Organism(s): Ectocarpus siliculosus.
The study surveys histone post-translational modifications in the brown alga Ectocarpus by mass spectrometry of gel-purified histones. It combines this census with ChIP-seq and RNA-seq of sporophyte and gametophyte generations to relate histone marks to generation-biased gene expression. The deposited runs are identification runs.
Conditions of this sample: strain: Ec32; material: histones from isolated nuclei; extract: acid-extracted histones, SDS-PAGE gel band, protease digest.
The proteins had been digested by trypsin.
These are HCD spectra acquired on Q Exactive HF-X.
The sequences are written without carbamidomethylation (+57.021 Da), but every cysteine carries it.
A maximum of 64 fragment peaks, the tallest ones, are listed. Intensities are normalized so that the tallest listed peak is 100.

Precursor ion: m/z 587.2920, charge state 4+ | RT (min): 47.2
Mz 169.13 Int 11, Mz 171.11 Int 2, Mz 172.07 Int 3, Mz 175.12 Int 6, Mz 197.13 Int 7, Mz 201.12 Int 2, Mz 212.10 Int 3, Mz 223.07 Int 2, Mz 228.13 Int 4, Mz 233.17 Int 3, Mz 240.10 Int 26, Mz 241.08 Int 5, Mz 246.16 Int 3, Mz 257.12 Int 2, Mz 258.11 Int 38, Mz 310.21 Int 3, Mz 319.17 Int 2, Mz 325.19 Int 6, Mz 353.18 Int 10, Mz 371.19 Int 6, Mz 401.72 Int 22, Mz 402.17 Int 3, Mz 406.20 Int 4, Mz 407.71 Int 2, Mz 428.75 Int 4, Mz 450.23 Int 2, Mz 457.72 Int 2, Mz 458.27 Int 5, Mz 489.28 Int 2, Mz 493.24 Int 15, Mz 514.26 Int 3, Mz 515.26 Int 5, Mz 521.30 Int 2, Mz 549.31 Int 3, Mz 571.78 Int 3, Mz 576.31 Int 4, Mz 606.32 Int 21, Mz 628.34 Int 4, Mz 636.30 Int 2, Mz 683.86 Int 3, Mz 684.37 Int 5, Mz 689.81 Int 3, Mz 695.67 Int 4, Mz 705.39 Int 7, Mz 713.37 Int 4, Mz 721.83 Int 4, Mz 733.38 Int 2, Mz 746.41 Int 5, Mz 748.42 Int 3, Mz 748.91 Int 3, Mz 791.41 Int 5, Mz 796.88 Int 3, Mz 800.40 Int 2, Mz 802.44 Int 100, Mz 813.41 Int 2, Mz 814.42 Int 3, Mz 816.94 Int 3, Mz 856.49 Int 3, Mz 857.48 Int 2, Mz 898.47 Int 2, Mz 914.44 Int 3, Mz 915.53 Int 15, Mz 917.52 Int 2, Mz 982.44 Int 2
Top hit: YTHIIYIGNEDLNSHSAATAR, 90%
PTMs: none
Formula: C102H156N30O34
Explained intensity: 13%
Backbone bonds with an ion: 15 of 20
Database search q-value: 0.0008
Source protein: Uncharacterized protein (Esi_0103_0021, D8LCE7)
Protein positions: 171-191
Taxon: Ectocarpus siliculosus
Neutral mass: 2345.139 Da
Specificity: one end was not made by the enzyme
Stretches of unproven order: Y1-H3, G8-N9, A17-T19
Peak labels:
175.12	y1
246.16	y2
402.17	b3
457.72	y9++
489.28	y5
514.26	y10++
515.26	b4
571.78	y11++
576.31	y6
628.34	b5
636.30	y12++
713.37	y7
721.83	y14++
791.41	b6
800.40	y8
914.44	y9